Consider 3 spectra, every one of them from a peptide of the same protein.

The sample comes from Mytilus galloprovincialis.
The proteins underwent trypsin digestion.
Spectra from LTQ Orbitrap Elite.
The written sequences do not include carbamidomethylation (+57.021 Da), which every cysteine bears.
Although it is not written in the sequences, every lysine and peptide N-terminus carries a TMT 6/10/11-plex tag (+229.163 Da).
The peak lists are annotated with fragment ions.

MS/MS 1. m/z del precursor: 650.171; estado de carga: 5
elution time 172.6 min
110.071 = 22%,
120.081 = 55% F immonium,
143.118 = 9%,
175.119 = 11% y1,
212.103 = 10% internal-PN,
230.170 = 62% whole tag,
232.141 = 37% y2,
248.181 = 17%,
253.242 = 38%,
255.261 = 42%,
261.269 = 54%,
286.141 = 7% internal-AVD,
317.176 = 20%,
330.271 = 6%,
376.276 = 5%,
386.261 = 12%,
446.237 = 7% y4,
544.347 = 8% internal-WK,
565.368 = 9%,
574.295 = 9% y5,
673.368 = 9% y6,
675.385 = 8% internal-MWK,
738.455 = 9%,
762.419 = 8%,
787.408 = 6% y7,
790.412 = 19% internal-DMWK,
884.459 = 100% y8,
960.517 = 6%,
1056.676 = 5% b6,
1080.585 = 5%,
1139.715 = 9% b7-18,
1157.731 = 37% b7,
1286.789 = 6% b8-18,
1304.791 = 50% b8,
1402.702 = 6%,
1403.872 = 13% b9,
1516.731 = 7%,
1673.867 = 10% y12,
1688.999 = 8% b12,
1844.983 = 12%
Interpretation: LKELGGTFVAVDMWKPNVQVDGR
Posterior probability: 0.99
Competing matches: n/a

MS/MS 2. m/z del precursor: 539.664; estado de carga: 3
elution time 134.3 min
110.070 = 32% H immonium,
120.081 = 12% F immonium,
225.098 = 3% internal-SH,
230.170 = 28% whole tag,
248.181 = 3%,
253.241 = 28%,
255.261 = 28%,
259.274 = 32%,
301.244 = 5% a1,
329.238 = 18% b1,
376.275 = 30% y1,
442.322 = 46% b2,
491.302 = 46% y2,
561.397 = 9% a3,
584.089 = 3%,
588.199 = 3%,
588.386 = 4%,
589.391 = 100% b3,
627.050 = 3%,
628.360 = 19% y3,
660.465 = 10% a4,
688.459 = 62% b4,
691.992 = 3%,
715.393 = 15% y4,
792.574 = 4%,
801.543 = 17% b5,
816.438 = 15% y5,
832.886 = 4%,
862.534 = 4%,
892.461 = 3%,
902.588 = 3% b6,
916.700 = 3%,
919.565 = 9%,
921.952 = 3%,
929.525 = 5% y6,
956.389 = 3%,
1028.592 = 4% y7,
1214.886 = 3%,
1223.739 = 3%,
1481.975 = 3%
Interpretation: VLFVLTSHDK
Posterior probability: 0.99
Competing matches: n/a

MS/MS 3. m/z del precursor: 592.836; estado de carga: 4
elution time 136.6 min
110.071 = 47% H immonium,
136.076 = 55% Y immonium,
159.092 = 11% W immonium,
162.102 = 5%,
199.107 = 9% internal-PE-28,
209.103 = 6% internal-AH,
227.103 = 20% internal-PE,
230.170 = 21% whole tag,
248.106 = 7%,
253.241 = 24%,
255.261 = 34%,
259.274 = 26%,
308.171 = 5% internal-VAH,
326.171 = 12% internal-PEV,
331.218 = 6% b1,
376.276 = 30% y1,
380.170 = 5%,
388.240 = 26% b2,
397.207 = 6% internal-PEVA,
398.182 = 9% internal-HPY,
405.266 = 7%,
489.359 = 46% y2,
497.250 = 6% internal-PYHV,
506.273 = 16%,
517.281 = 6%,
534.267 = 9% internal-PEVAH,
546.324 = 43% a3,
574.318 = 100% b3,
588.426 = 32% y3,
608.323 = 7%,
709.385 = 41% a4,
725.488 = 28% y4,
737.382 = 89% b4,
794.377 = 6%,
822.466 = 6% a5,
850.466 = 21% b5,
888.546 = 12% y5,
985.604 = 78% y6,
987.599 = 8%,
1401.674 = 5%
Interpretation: TGWYLPEVAHPYHVLK
Posterior probability: 0.99
Competing matches: n/a

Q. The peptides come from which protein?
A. DJ-1/PfpI domain-containing protein (MGAL_10B009790, A0A8B6DHR2).

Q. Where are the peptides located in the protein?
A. VLFVLTSHDK (23-32), TGWYLPEVAHPYHVLK (40-55), LKELGGTFVAVDMWKPNVQVDGR (201-223).

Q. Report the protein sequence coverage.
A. The peptides cover 49 of the 244 residues, i.e. 20%.